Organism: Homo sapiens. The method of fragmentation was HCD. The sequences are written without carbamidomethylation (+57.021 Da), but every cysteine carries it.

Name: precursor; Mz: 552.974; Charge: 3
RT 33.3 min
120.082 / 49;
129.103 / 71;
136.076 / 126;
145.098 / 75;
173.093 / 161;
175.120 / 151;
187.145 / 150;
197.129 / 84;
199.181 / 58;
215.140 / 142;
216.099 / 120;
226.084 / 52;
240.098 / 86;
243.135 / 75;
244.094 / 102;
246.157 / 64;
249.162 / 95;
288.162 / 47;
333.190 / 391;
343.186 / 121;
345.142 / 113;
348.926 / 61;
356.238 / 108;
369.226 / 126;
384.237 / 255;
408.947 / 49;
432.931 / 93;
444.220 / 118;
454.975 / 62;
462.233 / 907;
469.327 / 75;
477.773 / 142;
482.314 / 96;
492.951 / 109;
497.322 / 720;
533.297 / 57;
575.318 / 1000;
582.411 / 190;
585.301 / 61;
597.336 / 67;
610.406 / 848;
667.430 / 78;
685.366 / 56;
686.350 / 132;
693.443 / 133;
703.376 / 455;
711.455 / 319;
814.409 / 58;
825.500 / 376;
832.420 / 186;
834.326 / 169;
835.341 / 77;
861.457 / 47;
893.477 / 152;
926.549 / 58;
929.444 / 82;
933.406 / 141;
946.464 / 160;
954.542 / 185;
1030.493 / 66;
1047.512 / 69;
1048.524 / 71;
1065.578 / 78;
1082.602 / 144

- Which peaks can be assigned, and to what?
  175.120 [y(1) +R], 246.157 [y(2) +A], 333.190 [y(3) +S], 462.233 [y(4) +E], 575.318 [y(5) +L], 288.162 [y(5)²⁺], 703.376 [y(6) +Q], 832.420 [y(7) +E], 946.464 [y(8) +N], 1047.512 [y(9) +T], 384.237 [b(3) +RNI], 497.322 [b(4) +L], 249.162 [b(4)²⁺], 610.406 [b(5) +L], 711.455 [b(6) +T], 825.500 [b(7) +N], 954.542 [b(8) +E], 477.773 [b(8)²⁺], 1082.602 [b(9) +Q], 444.220 [y(4)-H2O], 685.366 [y(6)-H2O], 686.350 [y(6)-NH3], 343.186 [y(6)-H2O²⁺], 814.409 [y(7)-H2O], 929.444 [y(8)-NH3], 1030.493 [y(9)-NH3], 693.443 [b(6)-H2O], 1065.578 [b(9)-NH3], 356.238 [a(3)], 469.327 [a(4)], 582.411 [a(5)], 926.549 [a(8)], 187.145 [int LT-CO], 197.129 [int LT-H2O], 215.140 [int LT], 216.099 [int TN], 226.084 [int NE-H2O], 243.135 [int LE], 244.094 [int NE], 345.142 [int TNE], 1048.524 [y(9) M+1]

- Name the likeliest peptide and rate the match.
  RNILLTNEQLESAR [almost certain, 99%]

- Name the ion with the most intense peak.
  The signal at m/z 575.318 corresponds to y(5), namely the last 5 residues (LESAR), charge 1+.

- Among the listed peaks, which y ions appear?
  y1, y2, y3, y4, y5, y6, y7, y8 and y9.